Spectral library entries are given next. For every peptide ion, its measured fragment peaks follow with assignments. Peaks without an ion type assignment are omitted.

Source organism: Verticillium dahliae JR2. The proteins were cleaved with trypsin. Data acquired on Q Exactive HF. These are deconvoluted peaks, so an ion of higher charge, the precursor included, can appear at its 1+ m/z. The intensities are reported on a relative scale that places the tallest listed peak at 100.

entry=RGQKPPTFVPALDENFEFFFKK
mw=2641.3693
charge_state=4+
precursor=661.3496
197.128|3.5 (internal-VP)
217.082|3.8 (internal-DE-CO)
226.082|7.4 (internal-EN-H2O)
229.118|5.8 (internal-LD)
244.093|4.5 (internal-EN)
245.075|13.0 (internal-DE)
249.124|10.4 (internal-TF)
267.149|9.2 (internal-FF-CO)
275.207|19.1 (y2)
276.171|23.0 (internal-FK)
277.118|16.3 (internal-FE)
282.182|8.8 (internal-PAL)
284.171|6.7 (b5^2)
295.146|9.5 (internal-FF)
342.189|7.4 (b3)
397.208|34.4 (internal-PALD)
422.276|18.4 (y3)
470.283|28.8 (b4)
496.765|4.6 (y7^2)
526.249|5.4 (internal-PALDE)
542.299|6.8 (internal-PPTFV)
567.334|3.6 (b5)
569.345|21.8 (y4)
716.415|39.8 (y5)
816.399|5.7 (y13^2)
825.930|10.8 (b15^2)
826.438|16.1 (b15^2 iso1)
827.452|6.3 (y6-H2O)
845.457|37.4 (y6)
912.503|16.7 (b8)
983.579|43.9 (a9)
992.523|26.0 (y7)
993.559|13.4 (b9-H2O)
1011.573|100.0 (b9)
1089.541|3.6 (y8-NH3)
1106.571|8.4 (y8)
1179.663|46.7 (b11)
1235.601|5.4 (y9)
1264.754|3.4 (a12)
1292.744|16.9 (b12)
1350.651|6.9 (y10)
1407.775|35.0 (b13)
1536.810|13.9 (b14)
ID confidence: 99%

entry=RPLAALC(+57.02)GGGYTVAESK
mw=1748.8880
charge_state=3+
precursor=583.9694
129.102|52.0 (y1-H2O)
130.086|10.9 (y1-NH3)
133.043|47.4 (immonium C(cam))
136.076|74.1 (immonium Y)
143.118|20.8 (internal-VA-CO)
147.113|12.5 (y1)
171.113|6.2 (internal-VA)
172.073|3.0 (internal-GGG)
173.129|16.5 (internal-TV-CO)
175.119|17.5 (b3-H2O^2)
183.149|10.7 (internal-PL-CO)
201.087|4.8 (internal-AE)
201.123|6.1 (internal-TV)
211.144|3.1 (internal-PL)
216.135|4.2 (y2-H2O)
218.059|4.1 (internal-C(+57.02)G)
234.145|37.3 (y2)
265.119|6.2 (internal-YT)
272.163|3.5 (internal-TVA)
345.176|11.6 (y3-H2O)
363.187|11.2 (y3)
434.224|42.5 (y4)
438.281|14.2 (b4)
481.323|17.2 (a5)
509.320|100.0 (b5)
533.294|16.7 (y5)
594.409|43.0 (a6)
622.406|90.1 (b6)
634.340|45.0 (y6)
754.434|3.7 (a7)
782.436|5.2 (b7)
854.430|4.8 (y8)
911.445|18.0 (y9)
953.490|21.8 (b10)
968.463|39.6 (y10)
1128.499|4.0 (y11)
ID confidence: 99%